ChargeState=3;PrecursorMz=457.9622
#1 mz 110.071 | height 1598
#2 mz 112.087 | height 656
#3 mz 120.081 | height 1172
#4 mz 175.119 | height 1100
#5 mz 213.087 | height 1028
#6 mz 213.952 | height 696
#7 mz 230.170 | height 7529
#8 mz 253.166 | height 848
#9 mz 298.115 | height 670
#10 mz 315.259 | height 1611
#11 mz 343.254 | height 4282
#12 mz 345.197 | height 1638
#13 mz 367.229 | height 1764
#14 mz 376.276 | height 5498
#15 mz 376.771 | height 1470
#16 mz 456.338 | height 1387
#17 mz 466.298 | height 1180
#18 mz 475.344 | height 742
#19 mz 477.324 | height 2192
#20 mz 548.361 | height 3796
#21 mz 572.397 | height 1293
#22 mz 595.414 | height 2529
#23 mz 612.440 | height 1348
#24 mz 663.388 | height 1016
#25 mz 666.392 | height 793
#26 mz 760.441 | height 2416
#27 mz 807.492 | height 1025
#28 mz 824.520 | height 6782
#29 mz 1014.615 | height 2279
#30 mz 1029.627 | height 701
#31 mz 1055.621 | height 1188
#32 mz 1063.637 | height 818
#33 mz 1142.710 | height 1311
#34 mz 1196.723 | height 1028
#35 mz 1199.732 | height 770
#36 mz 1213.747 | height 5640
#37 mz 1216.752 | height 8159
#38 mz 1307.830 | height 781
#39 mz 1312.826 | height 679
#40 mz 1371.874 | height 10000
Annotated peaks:
376.276: y1 +K[TMT6plex]
477.324: y2 +T
548.361: y3 +A
663.388: y4 +D
760.441: y5 +P
1029.627: y7 +LR
343.254: b1 +[TMT6plex]-I
456.338: b2 +L
612.440: b3 +R
824.520: b5 +PD
595.414: b3-NH3
807.492: b5-NH3
315.259: a1
1371.874: parent
112.087: R-NH3 immonium
230.170: whole tag
Call: [TMT6plex]-ILRPDATK[TMT6plex] (99%)
PTMs: a TMT 6/10/11-plex tag on the N-terminus and a TMT 6/10/11-plex tag on K8
Formula: C56[13C]8H112N14[15N]2O16
Monoisotopic mass: 1370.8651 Da
Explained intensity: 58%
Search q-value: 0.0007
Protein match: Epithelial discoidin domain-containing receptor 1 (DDR1, Q08345)

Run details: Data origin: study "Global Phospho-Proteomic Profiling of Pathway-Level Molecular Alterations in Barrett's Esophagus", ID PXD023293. The sample was prepared from Homo sapiens. The sample: material: esophageal biopsy; multiplexed: Barrett's esophagus, paired adjacent normal and non-Barrett's control biopsies. Proteins were cut into peptides with trypsin. Mass spectrometer used: Q Exactive HF-X. Charge deconvolution was applied to those fragments whose charge was readable.